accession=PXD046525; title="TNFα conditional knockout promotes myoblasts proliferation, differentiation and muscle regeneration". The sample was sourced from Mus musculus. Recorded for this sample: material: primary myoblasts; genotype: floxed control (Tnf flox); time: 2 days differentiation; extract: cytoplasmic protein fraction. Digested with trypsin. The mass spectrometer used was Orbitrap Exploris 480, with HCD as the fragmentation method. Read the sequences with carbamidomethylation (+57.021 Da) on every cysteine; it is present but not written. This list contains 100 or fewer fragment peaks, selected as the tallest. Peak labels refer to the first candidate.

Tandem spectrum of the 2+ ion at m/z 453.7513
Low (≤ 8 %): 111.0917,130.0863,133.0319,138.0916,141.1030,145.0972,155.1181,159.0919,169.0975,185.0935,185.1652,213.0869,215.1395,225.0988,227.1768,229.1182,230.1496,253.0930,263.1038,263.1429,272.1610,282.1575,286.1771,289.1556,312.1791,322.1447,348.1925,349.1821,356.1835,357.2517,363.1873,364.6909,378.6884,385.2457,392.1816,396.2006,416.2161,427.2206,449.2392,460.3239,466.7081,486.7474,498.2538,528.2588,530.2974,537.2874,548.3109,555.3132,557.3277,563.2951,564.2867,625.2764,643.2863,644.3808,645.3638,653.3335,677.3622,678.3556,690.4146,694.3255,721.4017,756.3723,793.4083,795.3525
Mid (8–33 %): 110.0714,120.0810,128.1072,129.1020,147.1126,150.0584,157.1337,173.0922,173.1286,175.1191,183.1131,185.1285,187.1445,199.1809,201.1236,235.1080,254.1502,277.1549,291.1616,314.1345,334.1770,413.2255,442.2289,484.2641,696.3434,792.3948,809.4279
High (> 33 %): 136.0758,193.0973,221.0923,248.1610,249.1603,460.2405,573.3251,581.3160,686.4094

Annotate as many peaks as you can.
{"147.1126": "y1", "248.1610": "y2", "363.1873": "y3", "460.2405": "y4", "573.3251": "y5", "686.4094": "y6", "221.0923": "b2", "334.1770": "b3", "129.1020": "y1-H2O", "130.0863": "y1-NH3", "230.1496": "y2-H2O", "442.2289": "y4-H2O", "555.3132": "y5-H2O", "193.0973": "a2", "185.0935": "int. PD-CO", "199.1809": "int. LL-CO", "213.0869": "int. PD", "227.1768": "int. LL", "249.1603": "int. YL-CO", "277.1549": "int. YL", "314.1345": "int. PDT", "427.2206": "int. LPDT", "136.0758": "imm Y"}

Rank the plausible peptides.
{"GYLLPDTK": "99%"}

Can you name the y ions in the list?
y1, y2, y3, y4, y5 and y6.

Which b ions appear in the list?
b2 and b3.

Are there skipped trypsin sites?
None.

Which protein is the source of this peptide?
Endoplasmin (Hsp90b1, P08113), residues 726 to 733.